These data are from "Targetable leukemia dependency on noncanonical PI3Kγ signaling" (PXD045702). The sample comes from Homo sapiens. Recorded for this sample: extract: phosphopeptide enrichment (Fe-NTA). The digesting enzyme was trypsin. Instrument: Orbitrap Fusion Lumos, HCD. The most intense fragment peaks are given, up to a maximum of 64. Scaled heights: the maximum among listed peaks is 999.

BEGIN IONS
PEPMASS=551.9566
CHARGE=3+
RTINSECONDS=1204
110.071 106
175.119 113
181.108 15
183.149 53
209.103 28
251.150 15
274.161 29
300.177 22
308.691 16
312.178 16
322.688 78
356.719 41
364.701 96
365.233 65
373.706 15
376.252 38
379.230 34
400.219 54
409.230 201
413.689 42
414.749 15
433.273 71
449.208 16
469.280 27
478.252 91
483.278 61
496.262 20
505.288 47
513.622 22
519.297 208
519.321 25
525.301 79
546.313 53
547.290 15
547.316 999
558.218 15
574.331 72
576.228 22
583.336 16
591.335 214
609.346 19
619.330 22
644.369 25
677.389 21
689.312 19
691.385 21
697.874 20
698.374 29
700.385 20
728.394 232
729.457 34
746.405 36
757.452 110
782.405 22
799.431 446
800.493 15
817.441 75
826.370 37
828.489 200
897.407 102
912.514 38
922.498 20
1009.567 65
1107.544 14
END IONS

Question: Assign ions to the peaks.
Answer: 547.316 b3 | 799.431 y7-H3PO4 | 728.394 y6-H3PO4 | 591.335 y5-H3PO4 | 519.297 precursor-H3PO4+++ | 409.230 y3 | 828.489 b6 | 175.119 y1 | 757.452 b5 | 110.071 H immonium | 897.407 y7 | 364.701 y6-H3PO4++ | 478.252 y4-H3PO4 | 574.331 b9-H3PO4++ | 433.273 b2 | 1009.567 y9-H3PO4 | 483.278 b7++ | 400.219 y7-H3PO4++ | 505.288 y9-H3PO4++ | 413.689 y6++ | 912.514 y8-H3PO4 | 376.252 b1 | 826.370 y6 | 729.457 a5 | 209.103 int(AH) | 519.321 a3 | 644.369 b4 | 576.228 y4 | 691.385 b11-H3PO4++ | 689.312 y5 | 449.208 y7++ | 312.178 y2 | 251.150 int(HI) | 558.218 y4-H2O | 800.493 a6 | 181.108 int(AH-CO) | 1107.544 y9

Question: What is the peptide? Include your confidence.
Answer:
#1 (+304.21)-AGNPIAHIS(+79.97)PHR	99%

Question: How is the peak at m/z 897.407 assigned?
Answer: The peak at m/z 897.407 is assigned to y7, which represents the last 7 residues (AHISPHR), charge 1+.

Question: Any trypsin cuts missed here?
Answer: No site was missed.

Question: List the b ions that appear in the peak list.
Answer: b1, b2, b3, b4, b5, b6 and b7.

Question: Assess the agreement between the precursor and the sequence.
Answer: The error is +0.4 ppm relative to the theoretical m/z of 551.9564.